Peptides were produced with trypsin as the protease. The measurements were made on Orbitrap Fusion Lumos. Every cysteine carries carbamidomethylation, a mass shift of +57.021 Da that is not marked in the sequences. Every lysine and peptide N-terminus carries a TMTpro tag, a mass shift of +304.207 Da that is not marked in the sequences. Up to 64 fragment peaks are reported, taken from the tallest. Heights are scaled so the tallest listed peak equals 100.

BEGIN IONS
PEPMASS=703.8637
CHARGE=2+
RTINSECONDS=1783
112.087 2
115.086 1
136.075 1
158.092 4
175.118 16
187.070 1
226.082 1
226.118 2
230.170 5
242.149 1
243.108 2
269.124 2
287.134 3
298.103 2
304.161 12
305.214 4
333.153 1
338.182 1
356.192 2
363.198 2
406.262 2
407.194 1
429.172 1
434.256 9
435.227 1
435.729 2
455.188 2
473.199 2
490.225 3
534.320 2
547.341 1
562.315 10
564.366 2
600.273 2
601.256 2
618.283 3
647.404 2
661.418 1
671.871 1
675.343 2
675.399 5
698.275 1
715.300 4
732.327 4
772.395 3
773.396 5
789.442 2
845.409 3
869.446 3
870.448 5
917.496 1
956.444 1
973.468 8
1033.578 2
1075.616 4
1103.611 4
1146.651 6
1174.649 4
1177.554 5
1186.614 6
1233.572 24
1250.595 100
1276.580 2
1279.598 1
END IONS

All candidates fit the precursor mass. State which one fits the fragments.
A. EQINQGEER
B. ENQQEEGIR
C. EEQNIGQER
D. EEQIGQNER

A

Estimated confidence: high, 99%
Identified fragments: 112.087 [Imm-R-NH3], 158.092 [y1-NH3+], 175.118 [y1+], 287.134 [y2-NH3+], 304.161 [y2+], 305.214 [whole tag], 356.192 [QIN internal], 406.262 [a1+], 429.172 [NQGE internal], 434.256 [b1+], 473.199 [y4-NH3+], 490.225 [y4+], 534.320 [a2+], 562.315 [b2+], 600.273 [y5-H2O+], 601.256 [y5-NH3+], 618.283 [y5+], 647.404 [a3+], 675.399 [b3+], 715.300 [y6-NH3+], 732.327 [y6+], 789.442 [b4+], 845.409 [y7+], 917.496 [b5+], 956.444 [y8-NH3+], 973.468 [y8+]